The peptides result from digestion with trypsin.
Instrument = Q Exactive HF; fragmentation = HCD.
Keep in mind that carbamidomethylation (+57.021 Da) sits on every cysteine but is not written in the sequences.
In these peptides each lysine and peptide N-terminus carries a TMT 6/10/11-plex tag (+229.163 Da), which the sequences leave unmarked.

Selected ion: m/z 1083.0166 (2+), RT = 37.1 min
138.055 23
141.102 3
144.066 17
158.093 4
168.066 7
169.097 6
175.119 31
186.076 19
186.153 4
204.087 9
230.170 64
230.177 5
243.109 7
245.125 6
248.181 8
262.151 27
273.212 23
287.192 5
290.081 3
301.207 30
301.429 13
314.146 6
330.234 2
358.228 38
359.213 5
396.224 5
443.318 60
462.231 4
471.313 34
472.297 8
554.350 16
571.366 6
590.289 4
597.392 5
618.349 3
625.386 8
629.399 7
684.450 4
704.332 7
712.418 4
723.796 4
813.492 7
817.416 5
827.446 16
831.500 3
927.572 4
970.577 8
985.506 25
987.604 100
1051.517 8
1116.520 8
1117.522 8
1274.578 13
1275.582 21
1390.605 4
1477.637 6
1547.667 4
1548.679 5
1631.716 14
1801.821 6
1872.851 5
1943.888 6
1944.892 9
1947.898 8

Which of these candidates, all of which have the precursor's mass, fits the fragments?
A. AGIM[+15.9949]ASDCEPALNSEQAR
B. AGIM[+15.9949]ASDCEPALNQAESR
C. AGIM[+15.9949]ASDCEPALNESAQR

Choose B, AGIM[+15.9949]ASDCEPALNQAESR.

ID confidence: very high, 99%
Annotation: y1 175.119, y2 262.151, y4 462.231, y5 590.289, y6 704.332, y7 817.416, y9 985.506, y11 1274.578, y14 1547.667, b1 301.207, b2 358.228, b3 471.313, b4 618.349, y1-NH3 158.093, y2-NH3 245.125, b4-CH4SO 554.350, b5-CH4SO 625.386, b6-CH4SO 712.418, b7-CH4SO 827.446, b9-CH4SO 1116.520, a1 273.212, a2 330.234, a3 443.318, int(NQA) 314.146, int(PALN) 396.224, tag ion 230.170, b9-CH4SO 13C 1117.522, y14 13C 1548.679